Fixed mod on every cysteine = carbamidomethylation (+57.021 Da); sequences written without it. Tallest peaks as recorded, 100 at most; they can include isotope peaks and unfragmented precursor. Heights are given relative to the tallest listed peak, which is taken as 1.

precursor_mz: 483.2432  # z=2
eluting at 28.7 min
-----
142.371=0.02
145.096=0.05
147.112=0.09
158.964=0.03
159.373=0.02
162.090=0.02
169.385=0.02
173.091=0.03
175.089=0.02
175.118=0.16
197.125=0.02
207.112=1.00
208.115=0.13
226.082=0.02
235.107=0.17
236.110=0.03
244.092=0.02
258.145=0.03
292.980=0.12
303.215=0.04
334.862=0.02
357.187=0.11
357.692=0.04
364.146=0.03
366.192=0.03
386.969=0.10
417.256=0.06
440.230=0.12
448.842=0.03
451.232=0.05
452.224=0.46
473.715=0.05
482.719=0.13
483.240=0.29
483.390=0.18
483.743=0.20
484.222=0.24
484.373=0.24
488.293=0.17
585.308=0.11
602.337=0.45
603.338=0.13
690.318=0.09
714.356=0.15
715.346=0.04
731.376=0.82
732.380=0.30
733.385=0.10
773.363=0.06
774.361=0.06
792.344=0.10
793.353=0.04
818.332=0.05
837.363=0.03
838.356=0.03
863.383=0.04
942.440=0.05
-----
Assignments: 175.118 is y1 | 303.215 is y2 | 417.256 is y3 | 488.293 is y4 | 602.337 is y5 | 731.376 is y6 | 366.192 is y6++ | 235.107 is b2 | 364.146 is b3 | 585.308 is y5-NH3 | 714.356 is y6-NH3 | 357.187 is y6-H2O++ | 773.363 is b7-H2O | 207.112 is a2 | 483.240 is precursor++ | 226.082 is EN-H2O internal | 244.092 is EN internal | 208.115 is a2 isotope | 236.110 is b2 isotope | 357.692 is y6-H2O++ isotope | 483.743 is precursor++ isotope | 603.338 is y5 isotope | 732.380 is y6 isotope | 733.385 is y6 2nd isotope
Match: SFENANKR (very high)
Molecular formula: C40H64N14O14 | Theoretical neutral mass: 964.4726 Da | Matched intensity: 64% | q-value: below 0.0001 | Precursor neutral mass: 964.472 Da | Order not shown by the fragments: S1-F2

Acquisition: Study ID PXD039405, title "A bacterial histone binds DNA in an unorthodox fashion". The sample: organism: Bdellovibrio bacteriovorus; material: cells; extract: whole cell extract; method: Q Exactive, HCD, 120 min gradient. The proteins underwent trypsin digestion. The fragmentation method was HCD.